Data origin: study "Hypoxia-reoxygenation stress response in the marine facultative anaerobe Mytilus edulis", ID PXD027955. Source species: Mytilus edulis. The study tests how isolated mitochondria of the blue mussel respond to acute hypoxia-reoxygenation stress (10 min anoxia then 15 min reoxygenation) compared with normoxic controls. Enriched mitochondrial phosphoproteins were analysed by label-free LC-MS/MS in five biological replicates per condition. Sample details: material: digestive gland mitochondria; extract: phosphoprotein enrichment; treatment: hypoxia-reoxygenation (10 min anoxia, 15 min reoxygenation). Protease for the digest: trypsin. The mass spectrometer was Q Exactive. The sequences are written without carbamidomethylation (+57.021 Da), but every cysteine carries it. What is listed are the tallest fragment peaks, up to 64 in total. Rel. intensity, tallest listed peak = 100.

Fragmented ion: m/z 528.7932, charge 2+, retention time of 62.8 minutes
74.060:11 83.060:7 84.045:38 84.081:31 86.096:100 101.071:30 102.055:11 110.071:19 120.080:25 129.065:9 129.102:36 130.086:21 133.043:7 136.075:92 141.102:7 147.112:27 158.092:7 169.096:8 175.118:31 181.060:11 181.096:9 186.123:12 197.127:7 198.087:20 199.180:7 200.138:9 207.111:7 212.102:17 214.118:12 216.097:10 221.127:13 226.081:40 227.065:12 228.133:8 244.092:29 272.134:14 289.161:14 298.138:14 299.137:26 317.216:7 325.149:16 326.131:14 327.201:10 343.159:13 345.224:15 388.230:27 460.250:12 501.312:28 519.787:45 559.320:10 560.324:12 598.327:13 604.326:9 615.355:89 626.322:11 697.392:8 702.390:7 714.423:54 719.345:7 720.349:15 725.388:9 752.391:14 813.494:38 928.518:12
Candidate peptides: {"QDVVNLVNR": "99%"}
Elemental formula: C44H77N15O15
Share of listed intensity explained: 56%
Bonds covered: 8 of 8
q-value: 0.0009
Interpreted peaks:
74.060 11 unassigned
83.060 7 unassigned
84.045 38 immonium Q-NH3
84.081 31 unassigned
86.096 100 immonium L/I
101.071 30 a1+
102.055 11 unassigned
110.071 19 unassigned
120.080 25 unassigned
129.065 9 unassigned
129.102 36 unassigned
130.086 21 unassigned
133.043 7 unassigned
136.075 92 unassigned
141.102 7 unassigned
147.112 27 unassigned
158.092 7 y1-NH3+
169.096 8 unassigned
175.118 31 y1+
181.060 11 unassigned
181.096 9 unassigned
186.123 12 int(VN-CO)
197.127 7 unassigned
198.087 20 unassigned
199.180 7 unassigned
200.138 9 int(NL-CO)
207.111 7 unassigned
212.102 17 unassigned
214.118 12 int(VN)
216.097 10 a2+
221.127 13 unassigned
226.081 40 b2-H2O+
227.065 12 b2-NH3+
228.133 8 int(NL)
244.092 29 b2+
272.134 14 y2-NH3+
289.161 14 y2+
298.138 14 unassigned
299.137 26 unassigned
317.216 7 unassigned
325.149 16 b3-H2O+
326.131 14 b3-NH3+
327.201 10 int(VNL)
343.159 13 b3+
345.224 15 unassigned
388.230 27 y3+
460.250 12 unassigned
501.312 28 y4+
519.787 45 parent-H2O++
559.320 10 unassigned
560.324 12 unassigned
598.327 13 y5-NH3+
604.326 9 unassigned
615.355 89 y5+
626.322 11 unassigned
697.392 8 y6-NH3+
702.390 7 unassigned
714.423 54 y6+
719.345 7 unassigned
720.349 15 unassigned
725.388 9 unassigned
752.391 14 unassigned
813.494 38 y7+
928.518 12 y8+